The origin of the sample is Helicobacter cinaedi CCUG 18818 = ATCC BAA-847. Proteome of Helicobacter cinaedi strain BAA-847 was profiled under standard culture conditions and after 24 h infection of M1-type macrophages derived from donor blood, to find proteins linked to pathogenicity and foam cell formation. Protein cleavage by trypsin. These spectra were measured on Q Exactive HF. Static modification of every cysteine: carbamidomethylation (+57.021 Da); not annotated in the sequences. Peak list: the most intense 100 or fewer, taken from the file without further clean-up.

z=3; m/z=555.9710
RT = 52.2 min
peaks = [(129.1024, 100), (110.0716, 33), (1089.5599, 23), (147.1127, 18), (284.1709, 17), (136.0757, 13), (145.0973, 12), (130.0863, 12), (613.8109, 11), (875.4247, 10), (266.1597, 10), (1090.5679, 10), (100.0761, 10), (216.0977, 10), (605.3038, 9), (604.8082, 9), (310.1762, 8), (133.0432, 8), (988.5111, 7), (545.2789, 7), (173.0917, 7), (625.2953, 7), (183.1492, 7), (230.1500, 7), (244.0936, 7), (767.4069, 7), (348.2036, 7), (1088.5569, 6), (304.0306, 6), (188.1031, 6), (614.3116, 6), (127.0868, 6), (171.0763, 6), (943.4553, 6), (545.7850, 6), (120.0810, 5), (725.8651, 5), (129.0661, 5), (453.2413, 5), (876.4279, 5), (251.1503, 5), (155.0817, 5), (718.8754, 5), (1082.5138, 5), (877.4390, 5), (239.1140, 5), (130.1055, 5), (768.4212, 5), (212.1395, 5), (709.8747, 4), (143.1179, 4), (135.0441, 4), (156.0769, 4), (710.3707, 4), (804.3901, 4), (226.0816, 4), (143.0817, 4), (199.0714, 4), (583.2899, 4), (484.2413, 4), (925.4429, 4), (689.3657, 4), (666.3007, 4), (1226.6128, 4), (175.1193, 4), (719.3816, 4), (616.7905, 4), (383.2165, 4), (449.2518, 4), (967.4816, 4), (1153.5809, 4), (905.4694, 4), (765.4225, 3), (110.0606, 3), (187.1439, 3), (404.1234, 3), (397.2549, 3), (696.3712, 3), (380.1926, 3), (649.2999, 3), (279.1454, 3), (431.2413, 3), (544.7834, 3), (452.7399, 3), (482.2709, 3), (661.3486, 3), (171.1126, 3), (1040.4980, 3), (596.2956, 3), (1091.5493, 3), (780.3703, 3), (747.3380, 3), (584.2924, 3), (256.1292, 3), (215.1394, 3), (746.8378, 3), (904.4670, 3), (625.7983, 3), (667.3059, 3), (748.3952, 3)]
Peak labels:
ion	m/z
imm(H)	110.0716
y1-H2O	129.1024
y1-NH3	130.0863
y1-H2O 13C	130.1055
imm(Y)	136.0757
y1	147.1127
b2-H2O	212.1395
b2	230.1500
y2-H2O	266.1597
y2	284.1709
b3-NH3	310.1762
internal PIH	348.2036
y3	397.2549
internal PIHT	449.2518
b10-H2O(2+)	544.7834
y9(2+)	545.2789
y9(2+) 13C	545.7850
y10-H2O(2+)	604.8082
y10-NH3(2+)	605.3038
y10(2+)	613.8109
y10(2+) 13C	614.3116
y11-H2O(2+)	661.3486
y5	689.3657
y12-H2O(2+)	709.8747
y12-H2O(2+) 13C	710.3707
y12(2+)	718.8754
y12(2+) 13C	719.3816
y6	804.3901
y7	875.4247
y7 13C	876.4279
y7 13C2	877.4390
y8	988.5111
y9	1089.5599
y9 13C	1090.5679
y10	1226.6128
Interpretation: TKPIHTLADEYIHK
Probability: 0.99
Bond coverage: 10 of 13 | Precursor neutral mass: 1664.891 Da | Order taken from the database: T1-K2, P3-I4, E10-Y11